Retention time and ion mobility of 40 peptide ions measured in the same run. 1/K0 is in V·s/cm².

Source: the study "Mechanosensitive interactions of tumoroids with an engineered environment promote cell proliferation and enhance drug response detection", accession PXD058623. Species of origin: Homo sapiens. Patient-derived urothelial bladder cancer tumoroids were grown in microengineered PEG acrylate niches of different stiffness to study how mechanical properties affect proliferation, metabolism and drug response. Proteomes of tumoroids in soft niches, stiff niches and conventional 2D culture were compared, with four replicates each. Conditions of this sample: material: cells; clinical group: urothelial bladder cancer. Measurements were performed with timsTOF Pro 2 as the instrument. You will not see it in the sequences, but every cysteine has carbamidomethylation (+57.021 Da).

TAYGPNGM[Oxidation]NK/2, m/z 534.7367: 6.7 min, 1/K0 0.805
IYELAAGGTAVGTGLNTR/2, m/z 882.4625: 27.9 min, 1/K0 1.206
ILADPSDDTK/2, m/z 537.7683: 11.7 min, 1/K0 0.833
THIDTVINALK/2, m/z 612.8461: 25.6 min, 1/K0 0.900
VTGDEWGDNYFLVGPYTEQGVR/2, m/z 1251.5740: 38.3 min, 1/K0 1.236
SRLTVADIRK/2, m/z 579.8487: 11.5 min, 1/K0 0.878
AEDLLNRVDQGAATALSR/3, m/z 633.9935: 31.0 min, 1/K0 0.878
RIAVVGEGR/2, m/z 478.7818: 9.8 min, 1/K0 0.801
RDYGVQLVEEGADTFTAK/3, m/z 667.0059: 31.7 min, 1/K0 0.917
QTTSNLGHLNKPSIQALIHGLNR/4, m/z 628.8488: 30.5 min, 1/K0 0.905
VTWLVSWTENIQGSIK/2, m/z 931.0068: 41.9 min, 1/K0 1.121
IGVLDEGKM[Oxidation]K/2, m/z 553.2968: 12.0 min, 1/K0 0.870
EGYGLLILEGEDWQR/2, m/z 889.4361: 40.1 min, 1/K0 1.097
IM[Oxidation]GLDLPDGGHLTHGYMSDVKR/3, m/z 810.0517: 26.2 min, 1/K0 0.939
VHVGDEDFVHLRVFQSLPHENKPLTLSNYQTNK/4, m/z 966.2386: 32.2 min, 1/K0 1.003
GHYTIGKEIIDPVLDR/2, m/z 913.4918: 27.9 min, 1/K0 1.131
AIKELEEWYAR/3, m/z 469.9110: 27.5 min, 1/K0 0.781
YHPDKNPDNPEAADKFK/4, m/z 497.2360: 9.4 min, 1/K0 0.777
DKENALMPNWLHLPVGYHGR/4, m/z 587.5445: 34.4 min, 1/K0 0.827
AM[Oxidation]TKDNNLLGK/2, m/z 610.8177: 9.2 min, 1/K0 0.894
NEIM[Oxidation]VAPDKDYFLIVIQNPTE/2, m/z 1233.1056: 40.9 min, 1/K0 1.237
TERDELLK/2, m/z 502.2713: 10.3 min, 1/K0 0.826
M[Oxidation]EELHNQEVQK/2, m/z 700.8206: 6.7 min, 1/K0 0.937
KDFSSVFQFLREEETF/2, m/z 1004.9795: 41.8 min, 1/K0 1.131
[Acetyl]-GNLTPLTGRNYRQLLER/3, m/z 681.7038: 28.8 min, 1/K0 0.932
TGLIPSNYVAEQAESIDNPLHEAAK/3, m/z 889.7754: 34.1 min, 1/K0 1.053
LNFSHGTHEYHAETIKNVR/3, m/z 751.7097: 13.1 min, 1/K0 0.971
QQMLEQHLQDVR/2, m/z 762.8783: 17.4 min, 1/K0 0.987
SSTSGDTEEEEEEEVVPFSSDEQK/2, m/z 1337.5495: 25.6 min, 1/K0 1.231
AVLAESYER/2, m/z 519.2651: 14.7 min, 1/K0 0.827
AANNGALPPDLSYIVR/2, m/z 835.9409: 34.5 min, 1/K0 1.054
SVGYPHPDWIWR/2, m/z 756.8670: 32.3 min, 1/K0 0.979
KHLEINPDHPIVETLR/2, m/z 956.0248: 20.7 min, 1/K0 1.121
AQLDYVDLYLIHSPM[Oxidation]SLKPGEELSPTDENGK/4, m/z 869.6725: 35.3 min, 1/K0 0.965
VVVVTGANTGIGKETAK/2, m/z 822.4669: 15.1 min, 1/K0 1.103
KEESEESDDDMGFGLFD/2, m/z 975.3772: 36.6 min, 1/K0 1.099
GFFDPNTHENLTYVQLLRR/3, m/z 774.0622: 33.8 min, 1/K0 0.988
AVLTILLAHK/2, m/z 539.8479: 31.7 min, 1/K0 0.881
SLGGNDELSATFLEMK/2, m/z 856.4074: 36.1 min, 1/K0 1.045
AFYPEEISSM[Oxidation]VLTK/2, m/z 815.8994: 33.2 min, 1/K0 1.010